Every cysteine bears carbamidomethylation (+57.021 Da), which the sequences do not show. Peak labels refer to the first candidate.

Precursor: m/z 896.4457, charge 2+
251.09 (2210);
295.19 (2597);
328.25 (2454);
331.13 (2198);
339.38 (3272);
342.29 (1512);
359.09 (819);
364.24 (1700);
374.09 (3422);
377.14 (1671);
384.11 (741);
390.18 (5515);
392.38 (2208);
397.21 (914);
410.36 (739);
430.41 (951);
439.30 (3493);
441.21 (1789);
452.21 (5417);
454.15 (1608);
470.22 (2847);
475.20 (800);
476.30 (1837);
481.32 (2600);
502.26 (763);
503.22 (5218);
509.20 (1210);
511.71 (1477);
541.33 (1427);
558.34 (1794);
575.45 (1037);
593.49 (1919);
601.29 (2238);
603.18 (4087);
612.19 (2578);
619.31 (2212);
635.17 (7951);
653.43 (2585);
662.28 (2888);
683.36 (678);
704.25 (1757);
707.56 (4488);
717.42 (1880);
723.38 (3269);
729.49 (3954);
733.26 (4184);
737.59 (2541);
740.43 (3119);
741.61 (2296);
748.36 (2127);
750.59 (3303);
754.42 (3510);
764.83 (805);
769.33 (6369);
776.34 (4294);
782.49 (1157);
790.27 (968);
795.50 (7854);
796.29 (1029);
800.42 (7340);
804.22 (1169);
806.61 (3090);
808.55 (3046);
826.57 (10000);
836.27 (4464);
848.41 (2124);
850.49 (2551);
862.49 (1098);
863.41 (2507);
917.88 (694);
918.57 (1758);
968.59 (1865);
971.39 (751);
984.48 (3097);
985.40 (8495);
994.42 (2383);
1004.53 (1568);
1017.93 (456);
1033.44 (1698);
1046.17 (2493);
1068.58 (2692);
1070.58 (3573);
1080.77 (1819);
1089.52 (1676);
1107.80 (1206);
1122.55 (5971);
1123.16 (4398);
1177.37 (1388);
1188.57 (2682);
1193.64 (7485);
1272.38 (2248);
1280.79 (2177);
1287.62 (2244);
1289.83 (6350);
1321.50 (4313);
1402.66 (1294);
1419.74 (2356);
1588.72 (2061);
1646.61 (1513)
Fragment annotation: 390.18 = y4; 503.22 = y5 +L; 723.38 = y7 +GY; 984.48 = y9 +CT; 1321.50 = y12 +TVH; 808.55 = b8; 968.59 = b9 +C; 1402.66 = b13; 1588.72 = b15 +AD; 454.15 = b5-NH3; 653.43 = b7-H2O; 790.27 = b8-H2O
Call: AGQTITVHCTGYLADGK [very strong, 99%]
Mods: only the fixed ones
Share of listed intensity explained: 13%
Bonds covered: 7 of 16
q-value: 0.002
Stretches of unproven order: A1-I5, T6-H8, G11-Y12, A14-D15, G16-K17

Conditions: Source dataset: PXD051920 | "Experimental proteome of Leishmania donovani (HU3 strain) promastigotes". Origin (species): Leishmania donovani. Mid-log promastigotes lysed in SDS/urea buffer; S-Trap trypsin digestion or short-run SDS-PAGE in-gel digestion with trypsin or chymotrypsin; C18 desalting; nanoLC (180 min gradient, C18) on LTQ-Orbitrap Velos Pro, top-20 DDA with dynamic exclusion. Experimental condition: strain: HU3; material: promastigote cells; time: mid-logarithmic growth phase; medium: RPMI with 10% fetal bovine serum and hemin. Digested with trypsin. For these measurements the instrument was LTQ Orbitrap Velos. Fragment m/z values are accurate only to about 0.5.